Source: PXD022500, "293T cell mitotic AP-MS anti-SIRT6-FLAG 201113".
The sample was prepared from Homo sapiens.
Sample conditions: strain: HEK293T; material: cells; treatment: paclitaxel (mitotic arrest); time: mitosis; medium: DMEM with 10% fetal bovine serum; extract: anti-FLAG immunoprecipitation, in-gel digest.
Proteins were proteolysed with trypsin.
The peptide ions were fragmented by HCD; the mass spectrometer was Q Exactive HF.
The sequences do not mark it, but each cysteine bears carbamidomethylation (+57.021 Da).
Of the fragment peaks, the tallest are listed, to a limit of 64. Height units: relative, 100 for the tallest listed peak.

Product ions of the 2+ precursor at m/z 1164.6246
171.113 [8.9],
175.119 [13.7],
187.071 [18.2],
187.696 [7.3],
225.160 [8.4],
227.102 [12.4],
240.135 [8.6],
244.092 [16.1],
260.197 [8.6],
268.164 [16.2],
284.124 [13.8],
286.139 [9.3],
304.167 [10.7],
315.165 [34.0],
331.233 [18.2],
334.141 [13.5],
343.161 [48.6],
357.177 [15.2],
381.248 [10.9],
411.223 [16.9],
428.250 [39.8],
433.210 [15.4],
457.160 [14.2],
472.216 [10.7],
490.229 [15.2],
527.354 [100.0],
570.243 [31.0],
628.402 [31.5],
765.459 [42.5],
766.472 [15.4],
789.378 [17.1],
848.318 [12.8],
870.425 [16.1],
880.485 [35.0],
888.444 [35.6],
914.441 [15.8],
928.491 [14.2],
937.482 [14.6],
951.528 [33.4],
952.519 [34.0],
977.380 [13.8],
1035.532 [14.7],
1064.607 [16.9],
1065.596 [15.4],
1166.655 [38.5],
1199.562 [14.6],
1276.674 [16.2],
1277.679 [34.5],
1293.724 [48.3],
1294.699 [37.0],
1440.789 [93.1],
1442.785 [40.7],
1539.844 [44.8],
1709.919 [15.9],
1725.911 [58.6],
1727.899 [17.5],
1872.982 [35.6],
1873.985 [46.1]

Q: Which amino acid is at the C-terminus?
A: Lysine [K].

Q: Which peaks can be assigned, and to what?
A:
- 260.197: y2+ +IK
- 331.233: y3+ +A
- 527.354: y5+ +PV
- 628.402: y6+ +T
- 765.459: y7+ +H
- 880.485: y8+ +D
- 951.528: y9+ +A
- 1064.607: y10+ +I
- 1293.724: y12+ +QT
- 1440.789: y13+ +F
- 1539.844: y14+ +V
- 1725.911: y16+ +GE
- 1872.982: y17+ +F
- 171.113: b2+ +IG
- 357.177: b4+ +EG
- 789.378: b8+
- 888.444: b9+ +V
- 1276.674: y12-NH3+
- 928.491: y17-NH3++
- 870.425: b9-H2O+
- 187.071: int(GE)
- 244.092: int(GEG)
- 268.164: int(PVA)
- 286.139: int(EGV)
- 304.167: int(GVF)
- 334.141: int(FGE)
- 343.161: int(GEGV)
- 381.248: int(PVAI)
- 433.210: int(EGVF)
- 1873.985: y17+ M+1

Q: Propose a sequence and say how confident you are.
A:
- IGEGVFGEVFQTIADHTPVAIK (very likely, 90%)

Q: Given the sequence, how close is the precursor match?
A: The calculated value is m/z 1164.6154, and the resulting error is +7.9 ppm.

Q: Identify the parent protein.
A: Serine/threonine-protein kinase haspin (HASPIN, Q8TF76), residues 490 to 511.